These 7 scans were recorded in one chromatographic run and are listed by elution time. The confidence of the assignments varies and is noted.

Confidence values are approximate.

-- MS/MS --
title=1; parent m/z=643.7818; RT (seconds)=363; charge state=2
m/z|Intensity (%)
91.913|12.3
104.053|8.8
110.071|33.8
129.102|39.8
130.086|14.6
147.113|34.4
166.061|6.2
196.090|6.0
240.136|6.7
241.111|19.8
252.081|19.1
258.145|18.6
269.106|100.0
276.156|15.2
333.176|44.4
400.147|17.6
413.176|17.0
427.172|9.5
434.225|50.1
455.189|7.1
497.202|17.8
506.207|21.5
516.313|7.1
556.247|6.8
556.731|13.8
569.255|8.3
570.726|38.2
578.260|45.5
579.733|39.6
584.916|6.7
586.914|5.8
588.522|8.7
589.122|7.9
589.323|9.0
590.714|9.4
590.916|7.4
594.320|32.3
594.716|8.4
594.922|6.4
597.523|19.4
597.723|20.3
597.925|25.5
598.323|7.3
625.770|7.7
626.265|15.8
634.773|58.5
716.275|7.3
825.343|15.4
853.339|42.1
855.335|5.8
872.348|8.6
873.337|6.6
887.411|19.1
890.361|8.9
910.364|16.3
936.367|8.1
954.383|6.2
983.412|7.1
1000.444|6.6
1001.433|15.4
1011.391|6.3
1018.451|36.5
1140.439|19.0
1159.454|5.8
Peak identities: {"147.113": "y1 +K", "276.156": "y2 +E", "333.176": "y3 +G", "434.225": "y4 +T", "887.411": "y7 +RC[+57.0215]H", "1018.451": "y8 +M", "578.260": "y9 2+ +H", "269.106": "b2 +MH", "400.147": "b3 +M", "556.247": "b4 +R", "716.275": "b5 +C[+57.0215]", "853.339": "b6 +H", "427.172": "b6 2+", "954.383": "b7 +T", "506.207": "b8 2+ +G", "1140.439": "b9 +E", "570.726": "b9 2+", "129.102": "y1-H2O", "130.086": "y1-NH3", "258.145": "y2-H2O", "1000.444": "y8-H2O", "1001.433": "y8-NH3", "569.255": "y9-H2O 2+", "936.367": "b7-H2O", "497.202": "b8-H2O 2+", "241.111": "a2", "825.343": "a6", "634.773": "precursor-H2O 2+", "104.053": "Imm-M", "110.071": "Imm-H"}
Best hit: MHMRC[+57.0215]HTGEK - 99%
Error: +1.0 ppm; Explained intensity: 66%; Protein match: Zinc finger and BTB domain-containing protein 38 (ZBTB38, Q8NAP3); Protein positions: 1027-1036; Species: Homo sapiens; Precursor neutral mass: 1285.549 Da

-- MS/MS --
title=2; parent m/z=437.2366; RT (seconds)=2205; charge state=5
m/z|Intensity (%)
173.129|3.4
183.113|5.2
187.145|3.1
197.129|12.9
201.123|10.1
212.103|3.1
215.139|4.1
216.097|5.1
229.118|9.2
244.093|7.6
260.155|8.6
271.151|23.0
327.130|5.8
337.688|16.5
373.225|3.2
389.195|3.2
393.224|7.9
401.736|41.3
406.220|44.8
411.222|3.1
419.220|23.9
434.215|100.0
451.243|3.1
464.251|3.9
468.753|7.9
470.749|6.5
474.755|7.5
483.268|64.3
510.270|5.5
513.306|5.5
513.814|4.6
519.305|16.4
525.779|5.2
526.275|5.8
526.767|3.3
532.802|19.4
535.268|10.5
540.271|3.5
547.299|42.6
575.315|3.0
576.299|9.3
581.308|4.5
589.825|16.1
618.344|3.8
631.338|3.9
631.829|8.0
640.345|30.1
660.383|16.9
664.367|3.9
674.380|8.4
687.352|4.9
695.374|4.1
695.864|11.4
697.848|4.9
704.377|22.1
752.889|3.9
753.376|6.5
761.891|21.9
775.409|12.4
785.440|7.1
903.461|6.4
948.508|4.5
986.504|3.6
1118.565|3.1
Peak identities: {"373.225": "y6 2+", "401.736": "y7 2+ +G", "483.268": "y8 2+ +Y", "532.802": "y9 2+ +V", "589.825": "y10 2+ +N", "640.345": "y11 2+ +T", "704.377": "y12 2+ +Q", "761.891": "y13 2+ +D", "271.151": "b2 +RN", "434.215": "b3 +Y", "547.299": "b4 +I", "660.383": "b5 +L", "775.409": "b6 +D", "903.461": "b7 +Q", "1118.565": "b9 +TN", "785.440": "y7-NH3", "393.224": "y7-NH3 2+", "948.508": "y8-NH3", "474.755": "y8-NH3 2+", "581.308": "y10-NH3 2+", "631.338": "y11-H2O 2+", "631.829": "y11-NH3 2+", "695.374": "y12-H2O 2+", "695.864": "y12-NH3 2+", "752.889": "y13-H2O 2+", "753.376": "y13-NH3 2+", "986.504": "b8-H2O", "406.220": "a3", "519.305": "a4", "201.123": "int. LD-CO", "216.097": "int. TN", "229.118": "int. LD", "244.093": "int. DQ"}
Best hit: RNYILDQTNVYGSAQRRK - 99%
Error: +2.9 ppm; Explained intensity: 75%; Protein match: Heterogeneous nuclear ribonucleoprotein U-like protein 1 (HNRNPUL1, Q9BUJ2); Protein positions: 500-517; Species: Homo sapiens; Precursor neutral mass: 2181.147 Da

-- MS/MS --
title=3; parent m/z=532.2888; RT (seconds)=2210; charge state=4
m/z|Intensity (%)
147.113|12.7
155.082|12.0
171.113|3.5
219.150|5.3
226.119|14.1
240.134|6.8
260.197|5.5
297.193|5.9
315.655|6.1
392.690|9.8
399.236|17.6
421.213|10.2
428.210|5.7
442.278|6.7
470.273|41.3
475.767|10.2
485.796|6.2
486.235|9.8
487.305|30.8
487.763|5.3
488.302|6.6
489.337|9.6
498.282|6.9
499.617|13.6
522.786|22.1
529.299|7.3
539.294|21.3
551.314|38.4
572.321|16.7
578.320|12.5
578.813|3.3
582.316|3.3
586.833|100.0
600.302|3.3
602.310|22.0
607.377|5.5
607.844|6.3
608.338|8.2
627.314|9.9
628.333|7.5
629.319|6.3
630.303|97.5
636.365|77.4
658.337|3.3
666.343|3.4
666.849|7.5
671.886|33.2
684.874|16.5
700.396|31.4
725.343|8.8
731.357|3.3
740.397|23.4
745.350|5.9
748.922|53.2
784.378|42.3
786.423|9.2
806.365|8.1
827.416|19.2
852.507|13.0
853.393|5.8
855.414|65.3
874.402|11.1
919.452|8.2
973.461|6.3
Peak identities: {"147.113": "y1 +K", "260.197": "y2 +L", "485.796": "y8 2+", "551.314": "y9 2+ +M", "586.833": "y10 2+ +A", "636.365": "y11 2+ +V", "671.886": "y12 2+ +A", "700.396": "y13 2+ +G", "748.922": "y14 2+ +P", "499.617": "y14 3+", "399.236": "b3 +RLE", "470.273": "b4 +A", "630.303": "b5 +C[+57.0215]", "315.655": "b5 2+", "784.378": "b7 +PG", "392.690": "b7 2+", "855.414": "b8 +A", "428.210": "b8 2+", "852.507": "y7-NH3", "578.320": "y10-NH3 2+", "442.278": "a4", "602.310": "a5", "827.416": "a8", "155.082": "int. PG", "171.113": "int. AV", "226.119": "int. PGA"}
Best hit: RLEAC[+57.0215]PGAVAMTPEARRLK - 99%
Error: +0.6 ppm; Explained intensity: 69%; Protein match: Cysteine-rich protein 2-binding protein (KAT14, Q9H8E8); Protein positions: 474-492; Species: Homo sapiens; Precursor neutral mass: 2125.126 Da

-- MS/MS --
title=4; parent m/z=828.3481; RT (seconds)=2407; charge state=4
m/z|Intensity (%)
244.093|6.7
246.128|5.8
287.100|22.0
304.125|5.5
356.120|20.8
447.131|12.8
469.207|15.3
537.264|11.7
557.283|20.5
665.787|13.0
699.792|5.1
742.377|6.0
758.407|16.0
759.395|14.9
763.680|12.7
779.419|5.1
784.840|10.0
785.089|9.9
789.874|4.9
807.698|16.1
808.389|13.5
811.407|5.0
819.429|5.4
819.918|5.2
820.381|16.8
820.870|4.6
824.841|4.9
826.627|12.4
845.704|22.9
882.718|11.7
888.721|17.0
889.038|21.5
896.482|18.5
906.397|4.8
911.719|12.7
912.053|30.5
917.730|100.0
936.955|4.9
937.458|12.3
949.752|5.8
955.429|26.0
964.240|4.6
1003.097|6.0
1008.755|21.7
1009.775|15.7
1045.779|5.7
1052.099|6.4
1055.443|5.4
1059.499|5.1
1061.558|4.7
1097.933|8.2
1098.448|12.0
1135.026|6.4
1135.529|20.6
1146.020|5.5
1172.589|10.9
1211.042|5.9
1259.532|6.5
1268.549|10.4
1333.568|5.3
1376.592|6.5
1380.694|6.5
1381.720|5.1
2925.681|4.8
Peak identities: {"557.283": "y4", "537.264": "y9 2+", "808.389": "y13 2+", "936.955": "y15 2+ +KE", "763.680": "y19 3+", "845.704": "y21 3+ +DM", "888.721": "y22 3+ +E", "917.730": "y23 3+ +S", "955.429": "y24 3+ +I", "1008.755": "y25 3+ +C[+57.0215]", "287.100": "b2 +[+43.0058]-NE", "447.131": "b3 +C[+57.0215]", "1055.443": "b26 3+", "1259.532": "y21-NH3 2+"}
Best hit: [+43.0058]-NEC[+57.0215]ISEDMGDEDKEERQESRASDWHSK - 90%
Error: +3.0 ppm; Explained intensity: 38%; Protein match: BRCA1-A complex subunit RAP80 (UIMC1, Q96RL1); Protein positions: 346-372; Species: Homo sapiens; Precursor neutral mass: 3309.363 Da

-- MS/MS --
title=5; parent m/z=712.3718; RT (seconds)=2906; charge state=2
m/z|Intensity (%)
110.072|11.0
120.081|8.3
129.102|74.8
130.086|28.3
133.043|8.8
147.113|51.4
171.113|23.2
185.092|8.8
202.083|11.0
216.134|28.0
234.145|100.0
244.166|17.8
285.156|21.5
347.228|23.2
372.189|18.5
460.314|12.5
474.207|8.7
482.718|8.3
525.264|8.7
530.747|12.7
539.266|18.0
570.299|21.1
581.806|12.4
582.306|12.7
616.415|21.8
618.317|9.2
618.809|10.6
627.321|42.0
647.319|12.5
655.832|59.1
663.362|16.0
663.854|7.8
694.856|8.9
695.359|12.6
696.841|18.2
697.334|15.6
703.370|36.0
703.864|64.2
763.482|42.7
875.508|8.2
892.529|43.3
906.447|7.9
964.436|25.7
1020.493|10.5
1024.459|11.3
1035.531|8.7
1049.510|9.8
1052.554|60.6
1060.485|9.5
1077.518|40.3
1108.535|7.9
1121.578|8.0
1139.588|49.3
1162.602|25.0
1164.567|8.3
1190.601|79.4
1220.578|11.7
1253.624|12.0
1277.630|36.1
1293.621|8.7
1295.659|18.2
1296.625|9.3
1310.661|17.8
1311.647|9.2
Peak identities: {"147.113": "y1 +K", "234.145": "y2 +S", "347.228": "y3 +L", "460.314": "y4 +L", "616.415": "y5 +R", "763.482": "y6 +F", "892.529": "y7 +E", "1052.554": "y8 +C[+57.0215]", "1139.588": "y9 +S", "570.299": "y9 2+", "1253.624": "y10 +N", "627.321": "y10 2+", "1310.661": "y11 +G", "655.832": "y11 2+", "171.113": "b2 +LG", "285.156": "b3 +N", "372.189": "b4 +S", "964.436": "b8", "482.718": "b8 2+", "1077.518": "b9 +L", "539.266": "b9 2+", "1190.601": "b10 +L", "1277.630": "b11 +S", "129.102": "y1-H2O", "130.086": "y1-NH3", "216.134": "y2-H2O", "875.508": "y7-NH3", "1035.531": "y8-NH3", "1121.578": "y9-H2O", "618.317": "y10-H2O 2+", "618.809": "y10-NH3 2+", "1293.621": "y11-NH3", "647.319": "y11-NH3 2+", "474.207": "b8-NH3 2+", "1060.485": "b9-NH3", "530.747": "b9-NH3 2+", "1162.602": "a10", "703.370": "precursor-H2O 2+", "703.864": "precursor-NH3 2+", "202.083": "int. NS", "120.081": "Imm-F", "133.043": "Imm-C(cam)"}
Best hit: LGNSC[+57.0215]EFRLLSK - 99%
Error: +0.1 ppm; Explained intensity: 83%; Protein match: Double-stranded RNA-specific adenosine deaminase (ADAR, P55265); Protein positions: 626-637; Species: Homo sapiens; Precursor neutral mass: 1422.729 Da

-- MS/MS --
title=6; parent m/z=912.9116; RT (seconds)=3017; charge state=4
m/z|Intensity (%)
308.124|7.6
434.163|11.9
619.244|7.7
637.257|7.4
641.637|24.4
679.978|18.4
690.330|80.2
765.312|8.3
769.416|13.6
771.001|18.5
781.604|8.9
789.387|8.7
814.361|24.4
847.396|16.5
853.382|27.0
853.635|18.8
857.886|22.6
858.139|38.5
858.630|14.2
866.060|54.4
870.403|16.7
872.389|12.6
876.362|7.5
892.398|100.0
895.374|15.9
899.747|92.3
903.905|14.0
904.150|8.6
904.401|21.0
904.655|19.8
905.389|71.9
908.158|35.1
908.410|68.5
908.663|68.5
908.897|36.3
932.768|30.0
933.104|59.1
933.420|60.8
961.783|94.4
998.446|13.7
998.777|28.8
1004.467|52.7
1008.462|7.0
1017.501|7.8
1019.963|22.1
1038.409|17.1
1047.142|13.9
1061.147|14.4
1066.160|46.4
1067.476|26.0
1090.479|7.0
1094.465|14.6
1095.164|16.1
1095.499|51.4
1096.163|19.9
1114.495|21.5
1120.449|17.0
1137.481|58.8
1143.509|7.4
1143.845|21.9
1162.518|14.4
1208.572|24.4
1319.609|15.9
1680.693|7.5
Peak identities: {"876.362": "y9", "641.637": "y17 3+", "679.978": "y18 3+ +D", "771.001": "y21 3+ +ASD", "866.060": "y24 3+ +GVE", "899.747": "y25 3+ +T", "932.768": "y26 3+ +V", "961.783": "y27 3+ +S", "1004.467": "y28 3+ +Q", "1047.142": "y29 3+ +Q", "1066.160": "y30 3+ +G", "1095.164": "y31 3+ +S", "308.124": "b3 +YGS", "637.257": "b7", "765.312": "b8 +Q", "1208.572": "b13", "434.163": "b5-H2O", "619.244": "b7-H2O", "933.420": "b10-H2O", "1319.609": "b14-H2O", "908.158": "precursor-H2O 4+", "908.410": "precursor-NH3 4+", "908.663": "precursor-NH3 4+ iso1", "933.104": "y26 3+ iso1", "1095.499": "y31 3+ iso1"}
Best hit: YGSGSGQQSVTGVEASDDANSYWRIRGGSEGGC[+57.0215]PR via the M+1 peak - 70%; alternatively YGSGSGQQSVTGVEASDDAN[+0.9840]SYWRIRGGSEGGC[+57.0215]PR - 20%
Deamidation and a 13C precursor both add about 1 Da.
Protein match: Stromal cell-derived factor 2-like protein 1 (SDF2L1, Q9HCN8); Protein positions: 60-94; Species: Homo sapiens; Precursor neutral mass: 3647.617 Da (M+1 peak)

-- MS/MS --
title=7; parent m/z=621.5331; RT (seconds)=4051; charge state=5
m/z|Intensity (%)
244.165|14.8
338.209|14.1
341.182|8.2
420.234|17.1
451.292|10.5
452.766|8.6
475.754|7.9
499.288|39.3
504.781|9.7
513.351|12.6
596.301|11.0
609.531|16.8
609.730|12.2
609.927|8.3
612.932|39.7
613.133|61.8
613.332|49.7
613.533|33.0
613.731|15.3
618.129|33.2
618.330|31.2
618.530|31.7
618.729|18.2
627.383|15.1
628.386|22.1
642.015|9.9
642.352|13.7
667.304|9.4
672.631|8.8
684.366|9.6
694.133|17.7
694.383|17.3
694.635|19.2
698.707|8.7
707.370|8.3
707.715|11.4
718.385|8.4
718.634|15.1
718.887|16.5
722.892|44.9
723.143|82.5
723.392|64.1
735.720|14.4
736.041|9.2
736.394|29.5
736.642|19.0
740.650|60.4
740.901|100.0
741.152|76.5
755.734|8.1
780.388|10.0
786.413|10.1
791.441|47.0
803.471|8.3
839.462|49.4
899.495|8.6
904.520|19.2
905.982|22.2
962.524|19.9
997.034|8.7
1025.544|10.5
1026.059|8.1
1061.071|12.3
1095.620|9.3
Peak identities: {"244.165": "y2 +PK", "499.288": "y5 +PAS", "627.383": "y6 +K", "839.462": "y8 +PD", "420.234": "y8 2+", "905.982": "y16 2+", "962.524": "y17 2+ +L", "642.015": "y17 3+", "735.720": "y20 3+ +SGH", "786.413": "b7", "899.495": "b8 +L", "755.734": "b20 3+", "475.754": "y9-NH3 2+", "1025.544": "b10-H2O", "618.129": "precursor-NH3 5+", "618.330": "precursor-NH3 5+ iso1", "618.530": "precursor-NH3 5+ iso2", "618.729": "precursor-NH3 5+ iso3", "642.352": "y17 3+ iso1"}
Best hit: [+43.0058]-TADSLRVLSGHLMQTRDLVQPDKPASPK - 90%
Error: +1.5 ppm; Explained intensity: 26%; Protein match: Zinc finger CCCH domain-containing protein 14 (ZC3H14, Q6PJT7); Protein positions: 490-517; Species: Homo sapiens; Precursor neutral mass: 3102.629 Da

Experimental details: Biological source: Homo sapiens. The sample: strain: U2OS; treatment: hydroxyurea; time: 24 h; extract: His10-SUMO-2 conjugate purification (denaturing). Protease for the digest: trypsin. The method of fragmentation was HCD.